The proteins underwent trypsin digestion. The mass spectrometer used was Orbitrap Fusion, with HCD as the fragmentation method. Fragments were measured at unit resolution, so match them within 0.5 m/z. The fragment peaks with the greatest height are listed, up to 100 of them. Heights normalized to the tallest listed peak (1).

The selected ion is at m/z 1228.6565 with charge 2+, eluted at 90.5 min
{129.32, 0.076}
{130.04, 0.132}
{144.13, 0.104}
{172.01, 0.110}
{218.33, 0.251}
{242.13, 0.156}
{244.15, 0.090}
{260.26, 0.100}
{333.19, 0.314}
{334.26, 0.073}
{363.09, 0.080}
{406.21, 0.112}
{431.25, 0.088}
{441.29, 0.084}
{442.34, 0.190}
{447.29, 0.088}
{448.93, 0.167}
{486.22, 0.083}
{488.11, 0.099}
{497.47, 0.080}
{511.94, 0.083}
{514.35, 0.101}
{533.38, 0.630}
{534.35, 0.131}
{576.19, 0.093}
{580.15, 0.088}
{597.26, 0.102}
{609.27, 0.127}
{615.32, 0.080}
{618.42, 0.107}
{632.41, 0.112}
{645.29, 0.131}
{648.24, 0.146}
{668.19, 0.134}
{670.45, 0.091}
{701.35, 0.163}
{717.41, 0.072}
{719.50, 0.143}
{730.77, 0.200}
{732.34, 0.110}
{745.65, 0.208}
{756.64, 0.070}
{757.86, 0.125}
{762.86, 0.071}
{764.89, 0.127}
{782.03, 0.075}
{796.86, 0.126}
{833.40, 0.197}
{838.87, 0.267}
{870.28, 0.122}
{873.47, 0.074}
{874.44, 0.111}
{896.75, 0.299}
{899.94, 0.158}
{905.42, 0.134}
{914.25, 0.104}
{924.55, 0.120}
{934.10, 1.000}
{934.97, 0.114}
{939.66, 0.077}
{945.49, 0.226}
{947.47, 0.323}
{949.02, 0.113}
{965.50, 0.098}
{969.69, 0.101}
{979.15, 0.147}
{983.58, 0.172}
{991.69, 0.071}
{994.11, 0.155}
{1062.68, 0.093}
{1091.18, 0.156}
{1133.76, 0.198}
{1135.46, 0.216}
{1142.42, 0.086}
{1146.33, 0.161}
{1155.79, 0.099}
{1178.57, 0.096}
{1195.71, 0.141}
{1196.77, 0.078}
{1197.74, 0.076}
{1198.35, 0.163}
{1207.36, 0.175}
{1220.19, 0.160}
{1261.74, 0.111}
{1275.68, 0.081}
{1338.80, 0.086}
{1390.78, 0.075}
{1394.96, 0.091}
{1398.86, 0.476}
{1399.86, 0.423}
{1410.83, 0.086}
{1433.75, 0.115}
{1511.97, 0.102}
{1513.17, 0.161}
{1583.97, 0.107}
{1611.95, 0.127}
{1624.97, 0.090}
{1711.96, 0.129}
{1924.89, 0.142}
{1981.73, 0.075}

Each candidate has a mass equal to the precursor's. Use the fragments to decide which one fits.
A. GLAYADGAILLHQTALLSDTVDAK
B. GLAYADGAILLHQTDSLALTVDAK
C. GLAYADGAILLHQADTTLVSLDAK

Option: C; peptide: GLAYADGAILLHQADTTLVSLDAK.

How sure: 0.99
Ion assignments: [(129.32, "y(1)-H2O"), (218.33, "y(2)"), (242.13, "b(3)"), (333.19, "y(3)"), (533.38, "y(5)"), (534.35, "y(5) M+1"), (615.32, "y(6)-NH3"), (632.41, "y(6)"), (648.24, "b(7)"), (701.35, "b(8)-H2O"), (719.50, "b(8)"), (745.65, "y(7)"), (756.64, "y(14) 2+"), (905.42, "y(17) 2+"), (945.49, "b(10)"), (947.47, "y(9)"), (1062.68, "y(10)"), (1133.76, "y(11)"), (1195.71, "b(12)"), (1196.77, "b(12) M+1"), (1261.74, "y(12)"), (1394.96, "b(14)"), (1398.86, "y(13)"), (1399.86, "y(13) M+1"), (1511.97, "y(14)"), (1624.97, "y(15)"), (1711.96, "b(17)")]